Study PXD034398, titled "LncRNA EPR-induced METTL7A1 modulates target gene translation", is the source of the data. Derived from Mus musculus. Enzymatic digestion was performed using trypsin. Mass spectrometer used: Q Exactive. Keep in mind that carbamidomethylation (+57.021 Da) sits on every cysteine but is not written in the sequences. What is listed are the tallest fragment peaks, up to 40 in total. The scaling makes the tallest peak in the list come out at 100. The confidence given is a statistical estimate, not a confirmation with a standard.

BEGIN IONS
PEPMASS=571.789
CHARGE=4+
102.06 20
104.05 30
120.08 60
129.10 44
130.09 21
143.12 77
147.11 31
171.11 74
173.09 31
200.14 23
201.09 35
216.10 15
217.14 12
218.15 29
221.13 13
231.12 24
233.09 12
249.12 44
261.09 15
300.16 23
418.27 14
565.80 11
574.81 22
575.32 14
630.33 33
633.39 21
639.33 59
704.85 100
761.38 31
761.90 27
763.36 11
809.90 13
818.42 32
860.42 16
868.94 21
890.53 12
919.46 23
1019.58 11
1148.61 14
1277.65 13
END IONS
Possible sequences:
* VAEFTTNLMEEEEKSKSLAK [99%]
Modified residues: none
Matched intensity: 89%
Bonds covered: 14 of 19
Source protein: Myosin-9 (Myh9, Q8VDD5)
Observed mass: 2283.127 Da
Order taken from the database: V1-A2, E13-K14, S15-K16, S17-L18
Peaks accounted for: 704.85 (y12++) | 143.12 (a2) | 171.11 (b2) | 120.08 (imm(F)) | 639.33 (y11++) | 129.10 (y1-H2O) | 249.12 (internal FT) | 201.09 (internal AE) | 630.33 (y11-H2O++) | 818.42 (y14++) | 147.11 (y1) | 173.09 (internal AE-CO) | 104.05 (imm(M)) | 218.15 (y2) | 200.14 (y2-H2O) | 300.16 (b3) | 919.46 (y16++) | 574.81 (y10++) | 130.09 (y1-NH3) | 633.39 (y6) | 868.94 (y15++) | 102.06 (imm(E)) | 860.42 (y15-NH3++) | 261.09 (internal ME) | 216.10 (internal TN) | 1148.61 (y10) | 418.27 (y4) | 221.13 (internal FT-CO) | 1277.65 (y11) | 809.90 (y14-NH3++) | 890.53 (y8) | 233.09 (internal ME-CO) | 763.36 (b7) | 565.80 (y10-H2O++)